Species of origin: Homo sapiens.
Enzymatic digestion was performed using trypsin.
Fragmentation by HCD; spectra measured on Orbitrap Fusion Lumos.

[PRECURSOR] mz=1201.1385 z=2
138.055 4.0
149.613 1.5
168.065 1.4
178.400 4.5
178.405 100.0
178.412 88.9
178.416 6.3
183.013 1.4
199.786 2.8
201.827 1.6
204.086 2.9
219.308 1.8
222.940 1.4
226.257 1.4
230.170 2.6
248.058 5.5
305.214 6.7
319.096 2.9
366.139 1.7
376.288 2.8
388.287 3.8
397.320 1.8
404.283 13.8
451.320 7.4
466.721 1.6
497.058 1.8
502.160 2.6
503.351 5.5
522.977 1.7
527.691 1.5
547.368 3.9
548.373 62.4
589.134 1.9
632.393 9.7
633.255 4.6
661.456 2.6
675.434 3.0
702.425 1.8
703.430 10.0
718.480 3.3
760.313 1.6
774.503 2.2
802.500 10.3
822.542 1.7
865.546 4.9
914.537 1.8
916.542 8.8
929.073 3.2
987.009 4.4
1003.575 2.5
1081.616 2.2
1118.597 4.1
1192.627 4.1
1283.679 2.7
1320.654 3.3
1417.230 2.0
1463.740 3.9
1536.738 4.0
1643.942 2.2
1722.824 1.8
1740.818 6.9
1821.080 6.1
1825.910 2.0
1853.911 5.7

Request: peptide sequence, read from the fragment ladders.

The 2+ precursor at m/z 1201.1385 corresponds to a neutral mass of 2400.262 Da.

Take water plus a proton (19.018) as the start and read the y series from the C-terminus:
y1 451.320: +432.302 = K(+304.21)
y2 548.373: +97.053 = P
y3 661.456: +113.083 = L/I
y4 718.480: +57.024 = G
y5 865.546: +147.066 = F
y7 1081.616: +216.070 = perhaps D + T, or E + S (order unknown)
y9 1283.679: +202.063 = perhaps A + M, or D + S (order unknown)
From the final y ion to the full peptide (MH+): 1117.59 = an open gap

b series read N-terminus first; origin at a proton (1.007):
b1 404.283: +403.276 = V with the terminal +304.21
b2 503.351: +99.068 = V
b3 632.393: +129.042 = E
b4 703.430: +71.037 = A
b5 802.500: +99.070 = V
b6 916.542: +114.042 = N
b7 1003.575: +87.033 = S
b8 1118.597: +115.022 = D
b10 1320.654: +202.057 = perhaps D + S (order unknown)
b12 1536.738: +216.084 = perhaps D + T, or E + S (order unknown)
b14 1740.818: +204.080 = perhaps F + G (order unknown)
b15 1853.911: +113.093 = L/I
(MH+ - H2O) less the final b ion: 529.35 = perhaps K(+304.21) + P (order unknown)

Putting the steps together: [TMTpro]-VVEAVNSD[202.057][216.084]FGLPK[TMTpro]. This is not a full sequence. Leu and Ile weigh the same, so both are written L.

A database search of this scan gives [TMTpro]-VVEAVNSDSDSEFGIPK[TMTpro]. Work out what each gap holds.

202.057 Da is SD, whose residues add up to 202.059.
216.084 Da is SE, whose residues add up to 216.075.
Its calculated mass is 2400.267 Da, and the precursor gives 2400.262.

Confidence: very strong
Peak labels:
305.214	cleaved tag
376.288	a1+
404.283	b1+
451.320	y1+
503.351	b2+
548.373	y2+
632.393	b3+
661.456	y3+
675.434	a4+
703.430	b4+
718.480	y4+
774.503	a5+
802.500	b5+
865.546	y5+
916.542	b6+
1003.575	b7+
1081.616	y7+
1118.597	b8+
1192.627	precursor-NH3++
1283.679	y9+
1320.654	b10+
1536.738	b12+
1722.824	b14-H2O+
1740.818	b14+
1825.910	a15+
1853.911	b15+